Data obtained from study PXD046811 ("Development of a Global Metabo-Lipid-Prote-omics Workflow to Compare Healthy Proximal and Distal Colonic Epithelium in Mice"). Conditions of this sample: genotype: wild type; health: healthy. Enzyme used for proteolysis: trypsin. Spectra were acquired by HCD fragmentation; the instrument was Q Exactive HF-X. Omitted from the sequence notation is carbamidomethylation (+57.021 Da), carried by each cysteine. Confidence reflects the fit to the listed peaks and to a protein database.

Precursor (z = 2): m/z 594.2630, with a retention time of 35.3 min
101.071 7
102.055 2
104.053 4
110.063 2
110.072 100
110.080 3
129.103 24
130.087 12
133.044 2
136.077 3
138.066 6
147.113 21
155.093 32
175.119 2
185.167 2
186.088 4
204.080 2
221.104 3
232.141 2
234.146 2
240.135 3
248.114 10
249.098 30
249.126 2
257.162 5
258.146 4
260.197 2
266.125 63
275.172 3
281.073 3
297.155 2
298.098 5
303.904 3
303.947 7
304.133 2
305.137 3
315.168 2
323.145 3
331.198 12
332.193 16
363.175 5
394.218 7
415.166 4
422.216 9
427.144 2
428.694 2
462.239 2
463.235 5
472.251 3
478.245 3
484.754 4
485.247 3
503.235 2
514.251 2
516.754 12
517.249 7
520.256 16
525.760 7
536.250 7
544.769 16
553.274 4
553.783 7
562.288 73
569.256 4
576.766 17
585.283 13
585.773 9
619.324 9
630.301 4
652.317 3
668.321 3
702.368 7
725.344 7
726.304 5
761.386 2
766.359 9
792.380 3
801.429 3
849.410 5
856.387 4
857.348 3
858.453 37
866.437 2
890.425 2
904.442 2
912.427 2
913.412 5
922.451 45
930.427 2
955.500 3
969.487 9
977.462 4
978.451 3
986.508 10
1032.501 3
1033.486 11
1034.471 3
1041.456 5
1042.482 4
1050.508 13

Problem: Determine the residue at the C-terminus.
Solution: K (lysine).

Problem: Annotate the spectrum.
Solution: y1 +K at 147.11, y2 +S at 234.15, y3 +P at 331.20, y4 +M at 462.24, y7 +EGL at 761.39, y8 +E at 890.43, y9(2+) +H at 514.25, b2 +CH at 298.10, b3 +E at 427.14, y1-H2O at 129.10, y1-NH3 at 130.09, a1 at 133.04, imm E at 102.06, imm M at 104.05, imm H at 110.07

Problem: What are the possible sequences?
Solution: CHEEGLMPSK (99%)

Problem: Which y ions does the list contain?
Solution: y1, y2, y3, y4, y7, y8 and y9.

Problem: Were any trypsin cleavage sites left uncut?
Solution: Missed cleavages: none.

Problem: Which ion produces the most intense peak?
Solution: m/z 110.072 is imm H: the immonium ion of histidine.

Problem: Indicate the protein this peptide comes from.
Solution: Laminin subunit beta-2 (Lamb2, Q61292), residues 750 to 759.